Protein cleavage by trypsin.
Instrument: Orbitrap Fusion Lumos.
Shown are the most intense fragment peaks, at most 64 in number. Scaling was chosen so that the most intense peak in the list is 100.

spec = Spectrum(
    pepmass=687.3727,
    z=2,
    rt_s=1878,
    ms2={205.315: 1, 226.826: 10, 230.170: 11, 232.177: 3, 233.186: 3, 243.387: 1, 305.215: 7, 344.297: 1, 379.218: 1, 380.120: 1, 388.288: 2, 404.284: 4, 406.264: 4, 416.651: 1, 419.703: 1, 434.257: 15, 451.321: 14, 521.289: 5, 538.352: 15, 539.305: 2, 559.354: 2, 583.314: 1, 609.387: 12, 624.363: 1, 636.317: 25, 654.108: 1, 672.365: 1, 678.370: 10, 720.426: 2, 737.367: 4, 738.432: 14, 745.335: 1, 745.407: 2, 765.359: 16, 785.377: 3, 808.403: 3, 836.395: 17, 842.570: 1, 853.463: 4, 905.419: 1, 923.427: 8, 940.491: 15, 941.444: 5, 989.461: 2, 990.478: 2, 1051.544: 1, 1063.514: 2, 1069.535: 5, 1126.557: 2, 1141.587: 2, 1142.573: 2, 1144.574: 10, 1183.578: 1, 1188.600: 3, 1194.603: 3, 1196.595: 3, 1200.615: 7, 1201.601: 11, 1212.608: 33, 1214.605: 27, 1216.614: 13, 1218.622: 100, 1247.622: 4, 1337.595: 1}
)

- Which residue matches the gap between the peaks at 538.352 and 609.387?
  Gap: 71.035 | Match: alanine (A) | Residue mass: 71.037

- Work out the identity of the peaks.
  tag ion 305.215
a(1) 406.264
b(1) 434.257
y(1) 451.321
b(2) 521.289
y(2) 538.352
y(3) 609.387
b(3) 636.317
p-H2O++ 678.370
y(4)-H2O 720.426
a(4) 737.367
y(4) 738.432
b(4) 765.359
a(5) 808.403
b(5) 836.395
y(5) 853.463
b(6)-H2O 905.419
b(6) 923.427
y(6) 940.491

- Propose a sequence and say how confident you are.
  [+304.2071]-ESDEASK[+304.2071], 99%

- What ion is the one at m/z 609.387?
  The ion at m/z 609.387 is y(3), corresponding to the last 3 residues (ASK), charge 1+.